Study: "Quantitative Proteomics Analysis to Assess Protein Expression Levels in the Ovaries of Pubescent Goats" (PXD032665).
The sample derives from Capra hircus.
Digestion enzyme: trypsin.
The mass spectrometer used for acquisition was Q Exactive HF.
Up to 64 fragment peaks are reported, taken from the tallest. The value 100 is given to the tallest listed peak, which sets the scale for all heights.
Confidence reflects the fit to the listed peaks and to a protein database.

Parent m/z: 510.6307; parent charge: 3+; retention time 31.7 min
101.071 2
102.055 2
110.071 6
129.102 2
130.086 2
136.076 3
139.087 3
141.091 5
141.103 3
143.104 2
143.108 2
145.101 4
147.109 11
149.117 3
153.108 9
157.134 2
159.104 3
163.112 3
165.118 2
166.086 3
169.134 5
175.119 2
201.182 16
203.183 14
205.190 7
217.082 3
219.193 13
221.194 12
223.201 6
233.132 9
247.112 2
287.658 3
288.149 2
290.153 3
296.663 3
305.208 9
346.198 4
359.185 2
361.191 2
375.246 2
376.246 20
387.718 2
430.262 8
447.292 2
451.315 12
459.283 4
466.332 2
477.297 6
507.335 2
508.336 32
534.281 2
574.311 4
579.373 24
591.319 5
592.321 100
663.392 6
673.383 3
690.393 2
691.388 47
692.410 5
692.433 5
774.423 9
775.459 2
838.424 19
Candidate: (+304.21)-ATDVM(+15.99)IAGK(+304.21)
How sure: 99%
Lower-ranked matches: none found
Theoretical neutral mass: 1528.8744 Da | Error: -2.7 ppm | Explained intensity: 58% | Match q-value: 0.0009 | Measured neutral mass: 1528.870 Da | Residues the ladder does not order: none
What each peak is:
- 592.321: b3
- 691.388: b4
- 508.336: y2
- 579.373: y3
- 376.246: b1
- 838.424: b5
- 451.315: y1
- 774.423: b5-CH4SO
- 305.208: intact tag
- 477.297: b2
- 663.392: a4
- 459.283: b2-H2O
- 574.311: b3-H2O
- 673.383: b4-H2O
- 217.082: int(TD)